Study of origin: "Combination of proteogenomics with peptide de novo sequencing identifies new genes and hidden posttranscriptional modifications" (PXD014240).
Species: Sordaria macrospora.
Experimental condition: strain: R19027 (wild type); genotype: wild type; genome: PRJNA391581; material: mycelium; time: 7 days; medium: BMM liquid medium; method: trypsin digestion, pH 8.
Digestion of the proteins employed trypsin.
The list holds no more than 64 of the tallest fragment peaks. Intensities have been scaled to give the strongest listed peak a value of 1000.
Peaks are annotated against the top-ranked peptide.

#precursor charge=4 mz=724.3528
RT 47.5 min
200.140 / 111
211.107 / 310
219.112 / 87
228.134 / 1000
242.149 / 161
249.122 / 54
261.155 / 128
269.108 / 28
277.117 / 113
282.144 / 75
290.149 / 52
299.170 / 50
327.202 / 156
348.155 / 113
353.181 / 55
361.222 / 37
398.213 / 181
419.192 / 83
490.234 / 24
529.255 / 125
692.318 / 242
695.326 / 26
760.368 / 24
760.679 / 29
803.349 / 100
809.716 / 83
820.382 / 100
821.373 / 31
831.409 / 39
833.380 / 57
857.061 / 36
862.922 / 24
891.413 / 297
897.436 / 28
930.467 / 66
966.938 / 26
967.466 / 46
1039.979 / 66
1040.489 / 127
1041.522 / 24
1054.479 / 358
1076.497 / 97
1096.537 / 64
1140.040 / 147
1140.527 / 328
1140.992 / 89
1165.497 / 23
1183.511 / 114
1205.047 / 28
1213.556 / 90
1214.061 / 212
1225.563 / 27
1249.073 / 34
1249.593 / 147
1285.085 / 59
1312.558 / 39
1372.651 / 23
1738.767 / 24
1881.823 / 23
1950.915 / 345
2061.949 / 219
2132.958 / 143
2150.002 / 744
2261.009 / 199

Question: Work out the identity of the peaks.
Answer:
| m/z | ion |
|---|---|
| 261.155 | y2 +NK |
| 398.213 | y3 +H |
| 529.255 | y4 +M |
| 692.318 | y5 +Y |
| 820.382 | y6 +Q |
| 891.413 | y7 +A |
| 1054.479 | y8 +Y |
| 1183.511 | y9 +E |
| 1312.558 | y10 +E |
| 1950.915 | y16 |
| 1039.979 | y17^2 +Q |
| 2150.002 | y18 +A |
| 1140.040 | y19^2 +E |
| 760.368 | y19^3 |
| 1213.556 | y20^2 +F |
| 228.134 | b2 +VQ |
| 327.202 | b3 +V |
| 1249.073 | b22^2 |
| 803.349 | y6-NH3 |
| 1165.497 | y9-H2O |
| 966.938 | y16-H2O^2 |
| 2061.949 | y17-NH3 |
| 2132.958 | y18-NH3 |
| 2261.009 | y19-H2O |
| 1205.047 | y20-NH3^2 |
| 211.107 | b2-NH3 |
| 200.140 | a2 |
| 219.112 | internal AF |
| 242.149 | internal VAA |
| 249.122 | internal FE-CO |
| 269.108 | internal MH |
| 277.117 | internal FE |
| 290.149 | internal AAF |
| 299.170 | internal QVA |
| 348.155 | internal AFE |
| 419.192 | internal AAFE |
| 1040.489 | y17^2 13C |
| 1214.061 | y20^2 13C |

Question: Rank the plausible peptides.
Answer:
- VQVAAFEAQGRPITNEEYAQYMHNK (confidence 0.99)